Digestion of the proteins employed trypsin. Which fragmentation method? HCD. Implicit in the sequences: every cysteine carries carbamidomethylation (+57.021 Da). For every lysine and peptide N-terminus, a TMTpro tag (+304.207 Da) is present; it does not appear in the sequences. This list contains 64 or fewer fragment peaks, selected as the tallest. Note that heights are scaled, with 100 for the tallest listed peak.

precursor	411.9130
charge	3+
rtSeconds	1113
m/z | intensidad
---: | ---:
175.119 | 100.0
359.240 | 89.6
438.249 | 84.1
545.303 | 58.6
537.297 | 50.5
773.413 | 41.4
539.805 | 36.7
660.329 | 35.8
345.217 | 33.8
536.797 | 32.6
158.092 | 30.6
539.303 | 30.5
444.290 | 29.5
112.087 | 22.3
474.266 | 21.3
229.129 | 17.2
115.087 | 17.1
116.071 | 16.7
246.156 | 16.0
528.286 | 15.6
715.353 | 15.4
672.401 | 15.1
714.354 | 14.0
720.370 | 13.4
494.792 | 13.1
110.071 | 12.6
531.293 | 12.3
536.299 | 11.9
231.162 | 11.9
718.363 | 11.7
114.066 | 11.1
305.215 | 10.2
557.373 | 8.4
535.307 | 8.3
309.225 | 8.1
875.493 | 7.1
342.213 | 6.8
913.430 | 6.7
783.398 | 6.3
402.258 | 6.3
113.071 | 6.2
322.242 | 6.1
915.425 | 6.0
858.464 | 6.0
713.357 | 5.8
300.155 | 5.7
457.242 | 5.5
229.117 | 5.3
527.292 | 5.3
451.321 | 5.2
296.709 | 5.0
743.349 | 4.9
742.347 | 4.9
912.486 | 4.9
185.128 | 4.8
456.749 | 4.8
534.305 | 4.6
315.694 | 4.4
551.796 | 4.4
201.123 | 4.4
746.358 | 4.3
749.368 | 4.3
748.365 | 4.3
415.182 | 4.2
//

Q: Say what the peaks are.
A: 175.119 [y1], 246.156 [y2], 359.240 [y3], 474.266 [y4], 545.303 [y5], 660.329 [y6], 773.413 [y7], 231.162 [b1^2+], 345.217 [b3^2+], 875.493 [b5], 438.249 [b5^2+], 494.792 [b6^2+], 158.092 [y1-NH3], 229.129 [y2-NH3], 342.213 [y3-NH3], 457.242 [y4-NH3], 527.292 [y5-H2O], 557.373 [b2-NH3], 672.401 [b3-NH3], 858.464 [b5-NH3], 185.128 [int. LA], 201.123 [int. LD-CO], 229.117 [int. LD], 300.155 [int. LDA], 415.182 [int. LDAD], 112.087 [immonium R-NH3], 305.215 [cleaved tag]

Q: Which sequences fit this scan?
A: RLDADLAR (very high)

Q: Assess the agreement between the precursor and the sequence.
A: Theoretical m/z 411.9127; mass error +0.8 ppm.

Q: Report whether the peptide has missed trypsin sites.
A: Missed sites: 1, after R1.

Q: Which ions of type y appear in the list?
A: y1, y2, y3, y4, y5, y6 and y7.

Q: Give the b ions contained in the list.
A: b1, b3, b5 and b6.